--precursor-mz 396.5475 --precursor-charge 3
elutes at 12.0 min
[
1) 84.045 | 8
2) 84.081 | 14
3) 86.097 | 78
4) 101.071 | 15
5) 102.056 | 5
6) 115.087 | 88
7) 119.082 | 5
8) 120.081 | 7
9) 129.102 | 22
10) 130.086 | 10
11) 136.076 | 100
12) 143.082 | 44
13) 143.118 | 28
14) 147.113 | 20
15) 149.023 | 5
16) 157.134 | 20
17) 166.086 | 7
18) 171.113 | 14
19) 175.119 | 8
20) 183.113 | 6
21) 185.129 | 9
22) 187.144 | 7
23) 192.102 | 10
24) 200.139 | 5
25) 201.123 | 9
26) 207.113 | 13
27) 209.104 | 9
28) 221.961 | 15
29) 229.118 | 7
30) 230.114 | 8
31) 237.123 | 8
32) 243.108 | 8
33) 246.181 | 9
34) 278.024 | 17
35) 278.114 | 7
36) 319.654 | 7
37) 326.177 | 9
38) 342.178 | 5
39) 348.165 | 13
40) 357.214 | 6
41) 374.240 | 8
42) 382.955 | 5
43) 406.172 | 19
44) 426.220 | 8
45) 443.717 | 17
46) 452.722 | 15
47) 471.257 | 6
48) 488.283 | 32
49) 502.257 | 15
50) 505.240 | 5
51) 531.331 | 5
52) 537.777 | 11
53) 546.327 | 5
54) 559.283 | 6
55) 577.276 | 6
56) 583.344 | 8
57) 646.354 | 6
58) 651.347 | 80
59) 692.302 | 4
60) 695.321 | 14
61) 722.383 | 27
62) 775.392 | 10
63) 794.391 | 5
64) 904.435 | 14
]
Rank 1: LAVEEDKQQK
Conf.: near certain
Matched intensity: 29% | Cleavages seen: 7 of 9 | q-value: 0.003 | Protein: Calcium homeostasis endoplasmic reticulum protein (CHERP, Q8IWX8) | Organism: Homo sapiens | Observed mass: 1186.621 Da | Order taken from the database: K7-Q9
Fragment annotation: 86.10 immonium L/I, 129.10 y1-18, 157.13 a2, 147.11 y1, 443.72 y7-18^2+, 502.26 y8^2+, 452.72 y7^2+, 101.07 immonium Q, 84.08 immonium K-17, 904.44 y7, 537.78 y9^2+, 130.09 y1-17, 775.39 y6, 185.13 b2, 84.05 immonium E-18, 646.35 y5, 102.06 immonium E, 531.33 y4

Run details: The biological material was derived from Homo sapiens. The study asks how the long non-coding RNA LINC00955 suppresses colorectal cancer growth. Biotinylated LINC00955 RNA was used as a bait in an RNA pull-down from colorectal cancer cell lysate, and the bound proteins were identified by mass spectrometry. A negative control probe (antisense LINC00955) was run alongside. Sample details: treatment: bait: biotinylated LINC00955 RNA probe. The peptides result from digestion with trypsin. Spectra were acquired by HCD fragmentation; the instrument was Q Exactive HF.